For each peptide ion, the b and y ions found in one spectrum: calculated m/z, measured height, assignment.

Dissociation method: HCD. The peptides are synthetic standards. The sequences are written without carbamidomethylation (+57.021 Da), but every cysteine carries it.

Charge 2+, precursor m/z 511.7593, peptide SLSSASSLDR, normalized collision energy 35
BEGIN PEAKS
[175.119,19%] [y1];
[201.123,35%] [b2];
[288.155,5%] [b3];
[290.146,2%] [y2];
[403.230,3%] [y3];
[490.262,11%] [y4];
[577.294,37%] [y5];
[648.331,30%] [y6];
[735.363,31%] [y7];
[822.395,100%] [y8]
END PEAKS

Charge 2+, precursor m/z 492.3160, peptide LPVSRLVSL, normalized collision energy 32
BEGIN PEAKS
[132.102,13%] [y1];
[211.144,13%] [b2];
[219.134,29%] [y2];
[277.176,7%] [b5++];
[310.213,1%] [b3];
[318.202,1%] [y3];
[333.719,2%] [b6++];
[383.253,2%] [b7++];
[426.769,7%] [b8++];
[435.774,100%] [y8++];
[553.346,9%] [b5];
[587.388,3%] [y5];
[666.430,5%] [b6];
[674.420,76%] [y6];
[765.498,11%] [b7];
[773.488,88%] [y7];
[852.530,5%] [b8];
[870.541,61%] [y8]
END PEAKS

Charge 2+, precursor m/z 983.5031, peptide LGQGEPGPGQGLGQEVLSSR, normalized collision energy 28
BEGIN PEAKS
[175.119,1%] [y1];
[262.151,2%] [y2];
[299.171,3%] [b3];
[349.183,7%] [y3];
[462.267,5%] [y4];
[485.235,8%] [b5];
[561.336,3%] [y5];
[639.310,4%] [b7];
[664.352,5%] [y13++];
[690.378,2%] [y6];
[692.863,2%] [y14++];
[741.389,100%] [y15++];
[793.384,1%] [b9];
[805.910,2%] [y16++];
[834.421,3%] [y17++];
[875.458,8%] [y8];
[898.450,2%] [y18++];
[921.442,4%] [b10];
[926.961,2%] [y19++];
[988.542,2%] [y9];
[1045.564,9%] [y10];
[1091.548,2%] [b12];
[1173.622,2%] [y11];
[1327.696,5%] [y13];
[1384.718,2%] [y14];
[1481.771,19%] [y15]
END PEAKS

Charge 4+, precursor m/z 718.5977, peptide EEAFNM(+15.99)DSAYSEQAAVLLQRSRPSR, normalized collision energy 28
BEGIN PEAKS
[175.119,7%] [y1];
[259.092,27%] [b2];
[330.130,20%] [b3];
[477.198,3%] [b4];
[494.627,4%] [y13+++];
[556.836,4%] [y9++];
[566.652,19%] [y15+++];
[606.370,3%] [y10++];
[621.006,40%] [y16+++];
[641.889,10%] [y11++];
[644.685,31%] [y17+++];
[673.696,57%] [y18+++];
[677.407,13%] [y12++];
[712.038,79%] [y19+++];
[741.437,17%] [y13++];
[761.050,49%] [y20+++];
[799.064,100%] [y21+++];
[805.958,7%] [y14++];
[848.087,30%] [y22+++];
[849.474,37%] [y15++];
[871.766,29%] [y23+++];
[931.006,27%] [y16++];
[966.524,13%] [y17++];
[1010.040,17%] [y18++];
[1067.554,13%] [y19++]
END PEAKS

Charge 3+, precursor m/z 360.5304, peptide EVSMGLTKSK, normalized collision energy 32
BEGIN PEAKS
[147.113,11%] [y1];
[229.118,2%] [b2];
[232.147,2%] [y4++];
[234.145,30%] [y2];
[288.689,4%] [y5++];
[317.200,12%] [y6++];
[362.240,18%] [y3];
[382.720,9%] [y7++];
[426.236,5%] [y8++];
[463.287,48%] [y4];
[576.372,11%] [y5];
[633.393,100%] [y6];
[764.433,4%] [y7]
END PEAKS

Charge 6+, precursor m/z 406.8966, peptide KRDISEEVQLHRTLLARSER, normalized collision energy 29
BEGIN PEAKS
[175.119,10%] [y1];
[200.619,4%] [b3++];
[300.677,2%] [b5++];
[304.162,1%] [y2];
[309.670,3%] [y5++];
[365.198,11%] [b6++];
[366.212,9%] [y6++];
[367.888,8%] [y9+++];
[391.194,3%] [y3];
[400.230,9%] [b3];
[413.574,67%] [y10+++];
[422.754,3%] [y7++];
[429.719,23%] [b7++];
[451.269,100%] [y11+++];
[473.277,8%] [y8++];
[479.254,9%] [b8++];
[493.955,82%] [y12+++];
[497.939,3%] [b12+++];
[513.314,3%] [b4];
[526.978,19%] [y13+++];
[569.992,20%] [y14+++];
[607.011,4%] [b15+++];
[613.006,6%] [y15+++];
[642.017,5%] [y16+++];
[729.389,4%] [b6];
[858.432,4%] [b7]
END PEAKS

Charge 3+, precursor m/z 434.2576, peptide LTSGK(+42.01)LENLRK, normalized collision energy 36
BEGIN PEAKS
[147.113,13%] [y1];
[215.139,10%] [b2];
[303.214,13%] [y2];
[386.737,5%] [y6++];
[416.298,10%] [y3];
[471.790,13%] [y7++];
[500.301,14%] [y8++];
[530.341,37%] [y4];
[543.817,18%] [y9++];
[659.383,84%] [y5];
[772.468,100%] [y6];
[942.573,13%] [y7];
[999.595,18%] [y8]
END PEAKS

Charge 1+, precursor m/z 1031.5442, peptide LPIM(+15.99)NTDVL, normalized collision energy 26
BEGIN PEAKS
[211.144,5%] [b2];
[324.228,3%] [b3];
[471.264,27%] [b4];
[585.307,27%] [b5];
[686.354,26%] [b6];
[708.323,14%] [y6];
[801.381,75%] [b7];
[821.407,4%] [y7];
[900.450,100%] [b8];
[918.460,24%] [y8]
END PEAKS

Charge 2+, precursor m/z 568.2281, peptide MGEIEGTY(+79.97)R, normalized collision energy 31
BEGIN PEAKS
[175.119,11%] [y1];
[189.069,39%] [b2];
[318.112,76%] [b3];
[409.676,4%] [y6++];
[418.149,7%] [y2];
[431.196,7%] [b4];
[519.196,9%] [y3];
[576.218,100%] [y4];
[705.260,68%] [y5];
[818.344,58%] [y6];
[947.387,8%] [y7];
[1004.408,44%] [y8]
END PEAKS

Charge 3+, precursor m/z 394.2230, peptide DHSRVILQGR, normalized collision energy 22
BEGIN PEAKS
[175.119,3%] [y1];
[232.140,3%] [y2];
[237.145,2%] [y4++];
[248.617,4%] [b4++];
[253.093,25%] [b2];
[298.151,10%] [b5++];
[354.693,16%] [b6++];
[360.199,14%] [y3];
[411.235,7%] [b7++];
[421.272,4%] [y7++];
[464.788,100%] [y8++];
[473.283,21%] [y4];
[475.264,3%] [b8++];
[533.317,2%] [y9++];
[586.367,3%] [y5];
[595.295,5%] [b5];
[708.379,3%] [b6]
END PEAKS

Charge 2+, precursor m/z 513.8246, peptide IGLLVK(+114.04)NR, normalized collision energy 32
BEGIN PEAKS
[171.113,21%] [b2];
[175.119,8%] [y1];
[284.197,48%] [b3];
[289.162,12%] [y2];
[315.688,4%] [y4++];
[372.230,11%] [y5++];
[397.281,6%] [b4];
[428.772,5%] [y6++];
[457.283,5%] [y7++];
[496.349,1%] [b5];
[531.300,63%] [y3];
[630.368,100%] [y4];
[738.487,1%] [b6];
[743.452,71%] [y5];
[856.536,15%] [y6];
[913.558,55%] [y7]
END PEAKS

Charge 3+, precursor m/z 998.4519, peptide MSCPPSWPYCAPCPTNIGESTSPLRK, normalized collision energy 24
BEGIN PEAKS
[147.113,6%] [y1];
[379.110,33%] [b3];
[476.163,9%] [b4];
[487.767,6%] [y9++];
[513.351,9%] [y4];
[600.383,9%] [y5];
[660.248,6%] [b6];
[700.381,21%] [y13++];
[828.922,24%] [y15++];
[846.327,36%] [b7];
[944.456,6%] [y17++];
[974.527,21%] [y9];
[1074.514,100%] [y19++];
[1087.611,6%] [y10];
[1167.554,18%] [y20++];
[1211.070,9%] [y21++];
[1259.596,36%] [y22++];
[1308.123,76%] [y23++];
[1656.837,12%] [y15]
END PEAKS